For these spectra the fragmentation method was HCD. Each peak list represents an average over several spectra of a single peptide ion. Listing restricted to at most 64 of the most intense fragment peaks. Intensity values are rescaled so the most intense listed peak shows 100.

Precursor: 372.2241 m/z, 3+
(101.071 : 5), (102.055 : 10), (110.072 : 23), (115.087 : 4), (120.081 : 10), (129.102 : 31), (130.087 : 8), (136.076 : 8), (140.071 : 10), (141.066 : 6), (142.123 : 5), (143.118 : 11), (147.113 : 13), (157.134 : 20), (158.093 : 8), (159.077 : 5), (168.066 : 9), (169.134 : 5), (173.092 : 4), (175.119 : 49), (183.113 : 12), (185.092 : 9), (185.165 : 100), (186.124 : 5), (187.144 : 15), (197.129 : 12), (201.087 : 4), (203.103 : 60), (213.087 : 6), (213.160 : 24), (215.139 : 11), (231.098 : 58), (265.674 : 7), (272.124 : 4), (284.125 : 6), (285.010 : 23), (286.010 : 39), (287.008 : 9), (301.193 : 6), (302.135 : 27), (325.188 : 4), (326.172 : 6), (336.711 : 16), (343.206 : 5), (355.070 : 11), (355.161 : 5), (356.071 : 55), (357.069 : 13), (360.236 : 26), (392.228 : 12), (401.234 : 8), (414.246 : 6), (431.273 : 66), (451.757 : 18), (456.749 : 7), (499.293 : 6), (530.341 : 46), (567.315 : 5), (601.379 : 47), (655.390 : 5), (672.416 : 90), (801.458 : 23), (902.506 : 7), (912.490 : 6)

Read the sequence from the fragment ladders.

The precursor m/z of 372.2241 at charge 3+ translates to a neutral mass of 1113.650 Da.

The y series goes from the C-terminus, and its starting value is water plus a proton (19.018):
y1 175.119: +156.101 = R
y3 360.236: +185.117 = a gap consistent with G + K
y4 431.273: +71.037 = A
y5 530.341: +99.068 = V
y6 601.379: +71.038 = A
y7 672.416: +71.037 = A
y8 801.458: +129.042 = E
y9 902.506: +101.048 = T
MH+ exceeds the last y ion by 212.15, corresponding to a gap consistent with L/I + V

Reading, N- to C-terminus: [gap 212.15]TEAAVA[gap 185.117]R (unresolved stretches are given as masses).

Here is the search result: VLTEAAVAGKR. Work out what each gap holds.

- VL: calculated 212.152, observed 212.15
- GK: calculated 185.116, observed 185.117
The whole peptide comes to 1113.651 Da, against 1113.650 measured.

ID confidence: firm
Fragment assignments:
| m/z | ion |
|---|---|
| 175.119 | y1 |
| 360.236 | y3 |
| 431.273 | y4 |
| 530.341 | y5 |
| 265.674 | y5²⁺ |
| 601.379 | y6 |
| 301.193 | y6²⁺ |
| 672.416 | y7 |
| 336.711 | y7²⁺ |
| 801.458 | y8 |
| 401.234 | y8²⁺ |
| 902.506 | y9 |
| 451.757 | y9²⁺ |
| 213.160 | b2 |
| 158.093 | y1-NH3 |
| 343.206 | y3-NH3 |
| 414.246 | y4-NH3 |
| 655.390 | y7-NH3 |
| 392.228 | y8-H2O²⁺ |
| 499.293 | y10-H2O²⁺ |
| 567.315 | b6-H2O |
| 185.165 | a2 |
| 173.092 | int. EA-CO |
| 186.124 | int. GK |
| 187.144 | int. LT-CO |
| 197.129 | int. LT-H2O |
| 201.087 | int. EA |
| 203.103 | int. TE-CO |
| 213.087 | int. TE-H2O |
| 215.139 | int. LT |
| 231.098 | int. TE |
| 272.124 | int. EAA |
| 284.125 | int. TEA-H2O |
| 302.135 | int. TEA |
| 102.055 | imm E |